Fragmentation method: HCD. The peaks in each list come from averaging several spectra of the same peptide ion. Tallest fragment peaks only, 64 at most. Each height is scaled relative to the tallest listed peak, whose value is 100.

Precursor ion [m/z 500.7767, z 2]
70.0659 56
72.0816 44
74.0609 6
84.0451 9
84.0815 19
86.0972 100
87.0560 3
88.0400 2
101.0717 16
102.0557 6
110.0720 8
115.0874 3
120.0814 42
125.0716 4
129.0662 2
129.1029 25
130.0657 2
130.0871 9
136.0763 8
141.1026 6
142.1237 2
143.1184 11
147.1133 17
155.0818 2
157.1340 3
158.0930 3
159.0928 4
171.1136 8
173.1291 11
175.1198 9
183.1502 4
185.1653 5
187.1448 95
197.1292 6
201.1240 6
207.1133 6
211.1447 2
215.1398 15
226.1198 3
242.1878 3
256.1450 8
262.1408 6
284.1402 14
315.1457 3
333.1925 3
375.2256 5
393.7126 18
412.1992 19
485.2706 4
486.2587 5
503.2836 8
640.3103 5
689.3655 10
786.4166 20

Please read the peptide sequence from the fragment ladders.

Converting the precursor at m/z 500.7767 (2+) to neutral mass gives 999.539 Da.

With water plus a proton (19.018) as the starting point, the y ladder from the C-terminus reads:
y1 147.1133: +128.0955 = K
y2 262.1408: +115.0275 = D
y3 375.2256: +113.0848 = L/I
y4 503.2836: +128.0580 = Q
y5 689.3655: +186.0819 = W
y6 786.4166: +97.0511 = P
What remains between the final y ion and the whole peptide (MH+)? 214.13 = a gap that may be L/I + T (this step gives no order)

Together the steps give (214.13 Da)PWQLDK, with each open stretch written as its mass. Read L as L or I.

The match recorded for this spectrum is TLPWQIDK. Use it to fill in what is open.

The gap of 214.13 is TL, calculated 214.132.
Total: 999.539 Da calculated, 999.539 Da from the precursor.

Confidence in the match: 99%
Marked peaks: imm. L/I = 86.0972; a2 = 187.1448; imm. P = 70.0659; y1-H2O = 129.1029; y6 = 786.4166; imm. K-NH3 = 84.0815; internal PWQ = 412.1992; y6++ = 393.7126; y1 = 147.1133; imm. Q = 101.0717; b2 = 215.1398; internal PW = 284.1402; y5 = 689.3655; imm. Q-NH3 = 84.0451; y1-NH3 = 130.0871; y4 = 503.2836; internal PW-CO = 256.1450; a1 = 74.0609; b2-H2O = 197.1292; y2 = 262.1408; y4-NH3 = 486.2587; internal PWQID = 640.3103; y3 = 375.2256; internal LP-CO = 183.1502; imm. W = 159.0928; y4-H2O = 485.2706; internal WQ = 315.1457; imm. D = 88.0400; internal LP = 211.1447